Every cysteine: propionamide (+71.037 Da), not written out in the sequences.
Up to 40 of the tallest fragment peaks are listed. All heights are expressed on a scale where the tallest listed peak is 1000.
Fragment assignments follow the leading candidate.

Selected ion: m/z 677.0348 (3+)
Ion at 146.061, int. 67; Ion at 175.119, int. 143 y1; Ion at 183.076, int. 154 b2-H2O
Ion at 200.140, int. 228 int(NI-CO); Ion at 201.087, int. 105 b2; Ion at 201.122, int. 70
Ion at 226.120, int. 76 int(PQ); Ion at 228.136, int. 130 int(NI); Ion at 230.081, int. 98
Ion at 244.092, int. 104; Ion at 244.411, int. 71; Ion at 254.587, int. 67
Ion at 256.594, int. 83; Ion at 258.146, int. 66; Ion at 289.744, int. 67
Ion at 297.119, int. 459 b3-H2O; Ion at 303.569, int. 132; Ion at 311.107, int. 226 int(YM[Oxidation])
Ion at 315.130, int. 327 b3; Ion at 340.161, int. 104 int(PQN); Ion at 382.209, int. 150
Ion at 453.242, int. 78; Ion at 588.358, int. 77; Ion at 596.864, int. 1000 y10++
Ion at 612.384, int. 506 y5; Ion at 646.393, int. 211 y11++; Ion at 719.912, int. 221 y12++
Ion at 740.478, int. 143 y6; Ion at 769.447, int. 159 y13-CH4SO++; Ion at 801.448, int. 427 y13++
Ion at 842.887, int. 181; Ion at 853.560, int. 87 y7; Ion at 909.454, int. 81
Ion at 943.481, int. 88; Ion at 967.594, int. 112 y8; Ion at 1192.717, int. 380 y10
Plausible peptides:
  EANIYM[Oxidation]VPQNIKPVLQR - secure, 99%
Molecular formula: C90H149N25O26S
Calculated monoisotopic mass: 2028.0826 Da
Matched intensity: 78%
Bond coverage: 11 of 16
Observed mass: 2028.083 Da

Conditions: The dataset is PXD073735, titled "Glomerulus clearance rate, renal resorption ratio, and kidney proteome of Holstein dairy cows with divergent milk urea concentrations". The sample under study is from Bos taurus. Recorded for this sample: strain: German Holstein; material: kidney cortex and medulla; medium: total mixed ration, 15% crude protein. enzyme=trypsin. Spectra from Q Exactive HF.